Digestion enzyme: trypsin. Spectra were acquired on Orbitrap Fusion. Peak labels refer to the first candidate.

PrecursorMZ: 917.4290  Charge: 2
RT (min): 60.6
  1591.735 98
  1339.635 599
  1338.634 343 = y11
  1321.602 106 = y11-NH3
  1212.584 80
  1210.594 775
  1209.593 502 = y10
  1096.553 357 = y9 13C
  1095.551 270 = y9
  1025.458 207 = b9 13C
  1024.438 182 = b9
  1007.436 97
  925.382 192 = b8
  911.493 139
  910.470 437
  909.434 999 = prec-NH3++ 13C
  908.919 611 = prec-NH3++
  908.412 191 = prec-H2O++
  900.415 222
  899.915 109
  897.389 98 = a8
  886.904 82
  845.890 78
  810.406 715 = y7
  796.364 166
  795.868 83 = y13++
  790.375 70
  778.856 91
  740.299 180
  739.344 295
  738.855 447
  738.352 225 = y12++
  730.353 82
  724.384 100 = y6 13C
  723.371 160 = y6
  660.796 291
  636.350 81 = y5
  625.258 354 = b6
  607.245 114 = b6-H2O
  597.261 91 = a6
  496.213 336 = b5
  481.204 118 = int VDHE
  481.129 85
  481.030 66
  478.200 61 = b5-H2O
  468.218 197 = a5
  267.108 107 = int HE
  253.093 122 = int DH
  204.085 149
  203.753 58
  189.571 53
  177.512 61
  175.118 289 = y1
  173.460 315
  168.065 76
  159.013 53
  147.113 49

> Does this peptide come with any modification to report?
Modifications to report: none.

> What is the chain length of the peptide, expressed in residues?
A total of 16 residues.

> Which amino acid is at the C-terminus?
Arginine, written R.

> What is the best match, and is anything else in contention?
GSVDHENWVSSYNALR [0.99]

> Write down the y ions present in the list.
y1, y5, y6, y7, y9, y10, y11, y12 and y13.